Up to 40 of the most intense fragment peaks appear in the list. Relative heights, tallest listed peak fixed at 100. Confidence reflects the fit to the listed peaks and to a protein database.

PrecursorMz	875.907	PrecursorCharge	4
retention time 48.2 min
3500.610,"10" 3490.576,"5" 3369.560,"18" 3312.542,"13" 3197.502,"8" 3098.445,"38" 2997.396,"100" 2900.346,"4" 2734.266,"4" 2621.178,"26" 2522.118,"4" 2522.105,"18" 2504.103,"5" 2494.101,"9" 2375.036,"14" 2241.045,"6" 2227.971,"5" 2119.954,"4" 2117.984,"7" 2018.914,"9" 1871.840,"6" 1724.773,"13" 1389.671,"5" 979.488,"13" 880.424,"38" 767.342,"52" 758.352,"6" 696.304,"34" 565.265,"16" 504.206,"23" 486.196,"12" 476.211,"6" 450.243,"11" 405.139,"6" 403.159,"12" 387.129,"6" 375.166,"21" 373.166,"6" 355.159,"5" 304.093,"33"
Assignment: MGDVTPASDLHHPFHLHGYDFFVIAMDQFR
Confidence: 90%
Elemental formula: C161H226N42O43S2
Intensity explained: 85%
Protein match: Laccase BP76 (A0A0S3AND7)
Residues: 532-561
Neutral mass: 3499.599 Da
Ion assignments:
450.243  y3
565.265  y4
696.304  y5
767.342  y6
880.424  y7
979.488  y8
2900.346  y24
2997.396  y25
3098.445  y26
3197.502  y27
3312.542  y28
3369.560  y29
304.093  b3
403.159  b4
504.206  b5
2227.971  b20
2375.036  b21
2522.118  b22
2621.178  b23
2734.266  b24
375.166  y6-H2O^2
486.196  b5-H2O
2504.103  b22-H2O
476.211  a5
2494.101  a22
3500.610  precursor
373.166  internal GDVT

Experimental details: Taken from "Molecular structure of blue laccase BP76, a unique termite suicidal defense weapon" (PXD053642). Sample origin: Neocapritermes taracua. Sample details: material: purified blue laccase BP76 protein; extract: LysC and trypsin digest. The digesting enzyme was trypsin. For these measurements the instrument was timsTOF SCP.